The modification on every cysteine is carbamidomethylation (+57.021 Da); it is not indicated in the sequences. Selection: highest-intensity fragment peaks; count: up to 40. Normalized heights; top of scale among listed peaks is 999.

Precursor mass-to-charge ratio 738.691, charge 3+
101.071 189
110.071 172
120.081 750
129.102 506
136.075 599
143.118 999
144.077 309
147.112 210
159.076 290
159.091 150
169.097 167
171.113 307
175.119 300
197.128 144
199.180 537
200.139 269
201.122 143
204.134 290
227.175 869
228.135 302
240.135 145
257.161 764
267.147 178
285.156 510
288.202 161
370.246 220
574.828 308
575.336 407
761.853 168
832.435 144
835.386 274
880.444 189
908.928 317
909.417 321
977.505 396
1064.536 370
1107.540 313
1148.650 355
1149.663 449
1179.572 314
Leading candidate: GIGGIFFDDLDSPSKDEVFR
Probability: 99%
Formula: C100H148N24O33
Intensity explained: 49%
Backbone bonds with an ion: 11 of 19
Source protein: Oxygen-dependent coproporphyrinogen-III oxidase, mitochondrial (CPOX, A0A9L0R251)
Residues: 309-328
Organism: Equus caballus
Neutral mass: 2213.051 Da
Stretches of unproven order: G1-I2, D8-L10, S14-F19
Matched peaks:
immonium F 120.08
a2 143.12
b2 171.11
y1 175.12
a3 200.14
b3 228.14
a4 257.16
b4-H2O 267.15
b4 285.16
y13++ 761.85
y14++ 835.39
y7 880.44
y15++ 908.93
y8 977.51
y9 1064.54
p++ 1107.54
y10 1179.57

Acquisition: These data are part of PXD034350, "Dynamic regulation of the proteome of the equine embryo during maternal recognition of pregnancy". The sample material stems from Equus caballus. Sample conditions: material: embryo (conceptus). The protein sample was treated with trypsin for digestion. Acquisition details: instrument Q Exactive HF, fragmentation HCD.